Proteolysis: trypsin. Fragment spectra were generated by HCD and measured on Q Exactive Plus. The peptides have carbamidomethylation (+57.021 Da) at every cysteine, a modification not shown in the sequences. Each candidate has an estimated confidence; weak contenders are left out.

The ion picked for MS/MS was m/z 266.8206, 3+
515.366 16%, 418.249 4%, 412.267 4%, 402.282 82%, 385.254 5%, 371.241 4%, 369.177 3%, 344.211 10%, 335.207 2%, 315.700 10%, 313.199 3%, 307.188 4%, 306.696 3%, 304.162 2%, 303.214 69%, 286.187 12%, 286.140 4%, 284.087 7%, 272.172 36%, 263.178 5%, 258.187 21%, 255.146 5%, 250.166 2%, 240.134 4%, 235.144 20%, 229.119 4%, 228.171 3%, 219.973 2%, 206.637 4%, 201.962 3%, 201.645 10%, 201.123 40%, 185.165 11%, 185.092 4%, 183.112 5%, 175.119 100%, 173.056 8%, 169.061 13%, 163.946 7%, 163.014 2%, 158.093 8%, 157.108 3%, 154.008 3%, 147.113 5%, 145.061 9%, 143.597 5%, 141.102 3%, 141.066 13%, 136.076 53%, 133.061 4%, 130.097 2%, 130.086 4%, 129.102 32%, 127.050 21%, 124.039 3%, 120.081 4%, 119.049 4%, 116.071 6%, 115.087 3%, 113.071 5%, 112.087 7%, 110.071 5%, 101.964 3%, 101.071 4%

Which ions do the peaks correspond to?
175.119 (y1), 303.214 (y2), 402.282 (y3), 201.645 (y3^2+), 515.366 (y4), 258.187 (y4^2+), 315.700 (y5^2+), 344.211 (y6^2+), 169.061 (b2), 284.087 (b3), 157.108 (y1-18), 158.093 (y1-17), 286.187 (y2-17), 143.597 (y2-17^2+), 385.254 (y3-17), 306.696 (y5-18^2+), 307.188 (y5-17^2+), 335.207 (y6-18^2+), 304.162 (b6-17^2+), 141.066 (a2), 145.061 (int GD-28), 173.056 (int GD), 201.123 (int DI-28), 228.171 (int VK), 229.119 (int DI), 286.140 (int GDI), 101.071 (imm Q), 112.087 (imm R-17)

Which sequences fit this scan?
(pyro)-QGDIVKR [very strong, 99%]

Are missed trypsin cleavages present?
1 left uncut: after K6.

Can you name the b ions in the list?
b2 and b3.

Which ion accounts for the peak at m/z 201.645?
What appears at m/z 201.645 is y3^2+, namely the last 3 residues (VKR), charge 2+.

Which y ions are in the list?
y1, y2, y3, y4, y5 and y6.